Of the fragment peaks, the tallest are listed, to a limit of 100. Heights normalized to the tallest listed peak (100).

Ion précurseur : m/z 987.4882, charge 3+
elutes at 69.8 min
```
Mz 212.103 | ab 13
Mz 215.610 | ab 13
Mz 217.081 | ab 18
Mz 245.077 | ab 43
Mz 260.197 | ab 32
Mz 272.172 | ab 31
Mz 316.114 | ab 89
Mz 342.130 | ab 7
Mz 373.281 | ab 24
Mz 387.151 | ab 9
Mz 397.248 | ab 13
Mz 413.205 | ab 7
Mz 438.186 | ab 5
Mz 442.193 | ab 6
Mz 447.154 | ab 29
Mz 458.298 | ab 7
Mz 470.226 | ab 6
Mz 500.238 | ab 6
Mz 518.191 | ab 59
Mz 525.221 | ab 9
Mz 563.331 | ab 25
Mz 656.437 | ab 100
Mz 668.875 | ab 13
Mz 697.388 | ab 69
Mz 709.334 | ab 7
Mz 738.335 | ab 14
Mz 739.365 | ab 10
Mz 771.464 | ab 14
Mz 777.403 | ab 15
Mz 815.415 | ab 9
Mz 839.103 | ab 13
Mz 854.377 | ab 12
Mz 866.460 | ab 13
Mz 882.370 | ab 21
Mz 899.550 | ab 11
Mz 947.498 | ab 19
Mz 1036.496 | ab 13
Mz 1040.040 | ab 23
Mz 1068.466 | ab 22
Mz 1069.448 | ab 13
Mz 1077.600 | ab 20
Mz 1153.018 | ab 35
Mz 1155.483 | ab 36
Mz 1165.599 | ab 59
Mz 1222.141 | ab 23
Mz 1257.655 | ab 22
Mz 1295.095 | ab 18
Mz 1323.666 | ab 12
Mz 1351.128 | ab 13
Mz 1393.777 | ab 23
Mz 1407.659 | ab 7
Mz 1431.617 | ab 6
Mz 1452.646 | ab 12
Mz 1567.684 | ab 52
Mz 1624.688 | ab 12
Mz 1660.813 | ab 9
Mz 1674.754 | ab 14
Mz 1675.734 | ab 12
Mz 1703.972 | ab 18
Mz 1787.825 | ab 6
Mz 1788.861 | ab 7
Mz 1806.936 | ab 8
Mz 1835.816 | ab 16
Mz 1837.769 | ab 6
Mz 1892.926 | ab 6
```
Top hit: DEAMAIGGHWSPSLDGPNPEKDPSVLIK
Match probability: 0.99
Mods: none
Matched intensity: 72%
Bond coverage: 18 of 27
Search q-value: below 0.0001
Organism: Mus musculus
Ion assignments:
| m/z | ion |
|---|---|
| 260.197 | y2 |
| 373.281 | y3 |
| 656.437 | y6 |
| 771.464 | y7 |
| 899.550 | y8 |
| 563.331 | y10++ |
| 668.875 | y12++ |
| 1393.777 | y13 |
| 697.388 | y13++ |
| 1040.040 | y19++ |
| 1165.599 | y22++ |
| 1222.141 | y23++ |
| 1257.655 | y24++ |
| 245.077 | b2 |
| 316.114 | b3 |
| 447.154 | b4 |
| 518.191 | b5 |
| 882.370 | b9 |
| 1068.466 | b10 |
| 1155.483 | b11 |
| 1452.646 | b14 |
| 1567.684 | b15 |
| 1624.688 | b16 |
| 1835.816 | b18 |
| 1153.018 | b22++ |
| 1351.128 | b26++ |
| 1407.659 | b27++ |
| 217.081 | a2 |
| 854.377 | a9 |
| 212.103 | internal PN |
| 413.205 | internal PSLD |
| 438.186 | internal GGHW |
| 470.226 | internal PEKD |

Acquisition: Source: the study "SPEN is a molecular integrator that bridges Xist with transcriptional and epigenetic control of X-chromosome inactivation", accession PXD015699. Taxon: Mus musculus. Sample conditions: material: nuclear extract; extract: GFP-trap immunoprecipitate. Proteins were proteolysed with trypsin. Which instrument and fragmentation? Q Exactive HF-X and HCD.